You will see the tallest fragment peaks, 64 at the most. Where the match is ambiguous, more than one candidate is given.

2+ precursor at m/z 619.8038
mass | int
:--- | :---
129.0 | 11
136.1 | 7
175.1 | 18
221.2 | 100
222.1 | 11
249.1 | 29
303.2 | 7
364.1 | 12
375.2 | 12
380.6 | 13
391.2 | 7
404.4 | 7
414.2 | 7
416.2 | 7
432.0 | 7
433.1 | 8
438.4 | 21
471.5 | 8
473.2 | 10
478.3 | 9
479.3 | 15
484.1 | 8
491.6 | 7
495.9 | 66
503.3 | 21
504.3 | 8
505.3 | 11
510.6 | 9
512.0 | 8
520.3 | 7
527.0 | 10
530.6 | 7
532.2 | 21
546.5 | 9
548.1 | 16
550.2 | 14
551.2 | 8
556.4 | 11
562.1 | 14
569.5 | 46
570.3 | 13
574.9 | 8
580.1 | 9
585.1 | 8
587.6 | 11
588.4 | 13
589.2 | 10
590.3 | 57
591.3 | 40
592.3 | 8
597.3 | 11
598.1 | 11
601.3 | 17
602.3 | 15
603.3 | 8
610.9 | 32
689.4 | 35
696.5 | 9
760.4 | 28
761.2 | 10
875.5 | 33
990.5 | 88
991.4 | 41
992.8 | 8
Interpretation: TFDDAVSKAER - 99%
Modified residues: none | Error: -0.7 ppm | Share of listed intensity explained: 61% | Bond coverage: 9 of 10 | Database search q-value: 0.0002 | Taxon: Ruminiclostridium cellulolyticum | Measured neutral mass: 1237.593 Da | Order taken from the database: A9-E10
Peak assignments:
175.1	y1
375.2	y3
503.3	y4
590.3	y5
689.4	y6
760.4	y7
875.5	y8
438.4	y8^2
990.5	y9
495.9	y9^2
569.5	y10^2
249.1	b2
364.1	b3
479.3	b4
550.2	b5
532.2	b5-H2O
221.2	a2
610.9	parent-H2O^2
504.3	y4 M+1
761.2	y7 M+1
991.4	y9 M+1

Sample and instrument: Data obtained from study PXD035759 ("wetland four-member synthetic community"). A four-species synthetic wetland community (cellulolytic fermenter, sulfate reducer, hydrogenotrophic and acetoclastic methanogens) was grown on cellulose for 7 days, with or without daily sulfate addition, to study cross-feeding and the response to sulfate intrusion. Experimental condition: organism: Ruminiclostridium cellulolyticum + Desulfovibrio vulgaris + Methanospirillum hungatei + Methanosaeta concilii; strain: H10 + Hildenborough + JF-1 + GP6; material: cells (quad-culture cell pellet); medium: modified VM medium with 10 g/L cellulose. Proteolysis: trypsin. Instrument used: LTQ Orbitrap Elite. Fragmentation used: HCD. MS2 resolution: low (0.5 m/z tolerance).